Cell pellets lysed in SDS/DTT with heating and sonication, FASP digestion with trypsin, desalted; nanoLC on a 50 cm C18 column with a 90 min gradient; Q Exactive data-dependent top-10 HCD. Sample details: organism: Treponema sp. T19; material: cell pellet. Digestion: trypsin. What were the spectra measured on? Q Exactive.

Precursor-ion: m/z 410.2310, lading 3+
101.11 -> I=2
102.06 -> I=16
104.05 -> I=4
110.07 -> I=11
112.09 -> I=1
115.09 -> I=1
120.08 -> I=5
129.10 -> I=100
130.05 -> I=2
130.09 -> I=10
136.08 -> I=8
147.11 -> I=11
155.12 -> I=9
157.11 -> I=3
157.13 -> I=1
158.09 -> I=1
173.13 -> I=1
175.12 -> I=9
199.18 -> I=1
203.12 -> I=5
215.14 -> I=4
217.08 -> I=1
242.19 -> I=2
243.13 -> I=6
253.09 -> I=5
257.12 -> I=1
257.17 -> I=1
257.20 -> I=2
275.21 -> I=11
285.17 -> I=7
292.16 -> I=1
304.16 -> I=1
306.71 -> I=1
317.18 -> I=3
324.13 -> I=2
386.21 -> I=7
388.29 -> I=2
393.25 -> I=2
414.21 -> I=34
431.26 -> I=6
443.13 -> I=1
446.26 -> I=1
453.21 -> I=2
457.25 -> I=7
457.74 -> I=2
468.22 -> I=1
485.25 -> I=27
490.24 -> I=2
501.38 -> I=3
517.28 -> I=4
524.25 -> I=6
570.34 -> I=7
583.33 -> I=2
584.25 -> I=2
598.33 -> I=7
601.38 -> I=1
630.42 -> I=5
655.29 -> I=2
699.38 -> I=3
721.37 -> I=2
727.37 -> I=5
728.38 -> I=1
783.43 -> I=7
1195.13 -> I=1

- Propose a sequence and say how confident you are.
  SKVMSLHDAIK
Probability: 99%

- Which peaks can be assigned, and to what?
  101.11 = imm(K); 104.05 = imm(M); 110.07 = imm(H); 129.10 = y1-H2O; 130.09 = y1-NH3; 147.11 = y1; 242.19 = y2-H2O; 292.16 = y5^2; 446.26 = y4; 457.74 = y8^2; 485.25 = b9^2; 583.33 = y5; 783.43 = b7

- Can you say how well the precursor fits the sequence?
  Using the theoretical m/z of 410.2288, one obtains an error of +5.4 ppm.

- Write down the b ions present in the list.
  b7 and b9.

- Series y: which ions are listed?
  y1, y4, y5 and y8.

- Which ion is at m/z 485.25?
  m/z 485.25 is b9^2: the first 9 residues (SKVMSLHDA), charge 2+.